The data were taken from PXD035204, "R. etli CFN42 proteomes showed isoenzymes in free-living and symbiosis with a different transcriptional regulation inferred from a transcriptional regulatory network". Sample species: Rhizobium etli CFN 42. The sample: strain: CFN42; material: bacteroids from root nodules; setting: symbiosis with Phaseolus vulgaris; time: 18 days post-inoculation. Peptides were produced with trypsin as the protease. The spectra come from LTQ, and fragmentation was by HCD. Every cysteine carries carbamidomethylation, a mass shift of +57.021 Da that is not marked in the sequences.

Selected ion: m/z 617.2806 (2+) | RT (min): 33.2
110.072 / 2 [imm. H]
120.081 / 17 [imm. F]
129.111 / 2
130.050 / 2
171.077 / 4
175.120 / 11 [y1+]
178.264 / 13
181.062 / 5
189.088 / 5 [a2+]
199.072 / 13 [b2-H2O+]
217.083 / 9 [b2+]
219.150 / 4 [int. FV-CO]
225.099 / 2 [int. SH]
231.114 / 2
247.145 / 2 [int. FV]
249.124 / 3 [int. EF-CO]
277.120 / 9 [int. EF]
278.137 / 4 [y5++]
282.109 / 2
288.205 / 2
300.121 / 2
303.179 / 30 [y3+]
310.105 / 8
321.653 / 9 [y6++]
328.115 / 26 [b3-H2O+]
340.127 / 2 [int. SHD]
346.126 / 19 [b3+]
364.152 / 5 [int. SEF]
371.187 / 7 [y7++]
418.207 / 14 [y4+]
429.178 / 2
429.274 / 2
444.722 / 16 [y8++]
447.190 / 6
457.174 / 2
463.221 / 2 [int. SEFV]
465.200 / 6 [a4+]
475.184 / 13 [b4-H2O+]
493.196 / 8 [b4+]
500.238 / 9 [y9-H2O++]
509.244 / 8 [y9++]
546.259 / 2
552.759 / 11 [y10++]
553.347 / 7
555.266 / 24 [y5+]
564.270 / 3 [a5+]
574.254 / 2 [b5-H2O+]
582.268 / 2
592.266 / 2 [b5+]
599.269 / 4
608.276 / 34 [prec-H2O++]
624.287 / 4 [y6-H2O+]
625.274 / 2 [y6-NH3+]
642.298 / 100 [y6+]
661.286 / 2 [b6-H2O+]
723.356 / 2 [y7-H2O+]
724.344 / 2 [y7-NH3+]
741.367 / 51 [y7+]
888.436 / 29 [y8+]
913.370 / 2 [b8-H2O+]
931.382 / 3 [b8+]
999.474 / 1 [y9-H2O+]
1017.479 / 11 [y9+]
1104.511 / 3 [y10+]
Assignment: ESEFVSHDGAR
Conf.: 0.99
Precursor error: +3.6 ppm; Intensity explained: 89%; Observed mass: 1232.547 Da